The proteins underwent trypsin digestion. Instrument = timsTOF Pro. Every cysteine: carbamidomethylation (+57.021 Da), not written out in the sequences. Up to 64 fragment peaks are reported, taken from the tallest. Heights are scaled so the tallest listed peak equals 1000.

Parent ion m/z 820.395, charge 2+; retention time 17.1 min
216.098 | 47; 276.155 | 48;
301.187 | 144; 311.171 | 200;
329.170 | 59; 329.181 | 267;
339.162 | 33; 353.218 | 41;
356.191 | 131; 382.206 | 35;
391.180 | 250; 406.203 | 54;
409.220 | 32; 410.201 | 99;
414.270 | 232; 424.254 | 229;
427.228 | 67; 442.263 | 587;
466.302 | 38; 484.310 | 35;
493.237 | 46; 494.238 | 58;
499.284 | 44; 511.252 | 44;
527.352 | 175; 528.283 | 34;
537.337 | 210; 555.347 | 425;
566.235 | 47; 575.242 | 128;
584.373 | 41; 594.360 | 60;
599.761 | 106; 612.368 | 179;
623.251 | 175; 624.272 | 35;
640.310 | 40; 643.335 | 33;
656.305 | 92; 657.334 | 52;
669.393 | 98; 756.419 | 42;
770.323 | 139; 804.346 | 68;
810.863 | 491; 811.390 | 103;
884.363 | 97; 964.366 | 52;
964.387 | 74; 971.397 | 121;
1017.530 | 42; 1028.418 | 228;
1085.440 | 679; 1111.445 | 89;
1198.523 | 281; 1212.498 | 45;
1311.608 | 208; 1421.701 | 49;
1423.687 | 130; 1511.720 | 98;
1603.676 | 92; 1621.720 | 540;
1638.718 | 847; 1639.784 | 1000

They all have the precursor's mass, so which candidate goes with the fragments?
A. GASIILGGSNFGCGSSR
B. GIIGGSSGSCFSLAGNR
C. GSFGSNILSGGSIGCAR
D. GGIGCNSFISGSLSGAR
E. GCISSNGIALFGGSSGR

Candidate A. Matched b and y ions: 21 for A, 0 for B, 0 for C, 0 for D and 1 for E.

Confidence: 99%
Explained peaks: precursor at 1639.784; y11 at 1085.440; b5 at 442.263; b6 at 555.347; y12 at 1198.523; b4 at 329.181; a5 at 414.270; b5-H2O at 424.254; y10 at 1028.418; b6-H2O at 537.337; y13 at 1311.608; b4-H2O at 311.171; b7 at 612.368; y6 at 623.251; a6 at 527.352; a4 at 301.187; y7 at 770.323; y9 at 971.397; y12(2+) at 599.761; precursor-H2O(2+) at 811.390; b8 at 669.393; y15 at 1511.720; y8 at 884.363; y13(2+) at 656.305; b7-H2O at 594.360; y4 at 406.203; y5 at 566.235; b3 at 216.098; b11 at 1017.530; b9 at 756.419; a7 at 584.373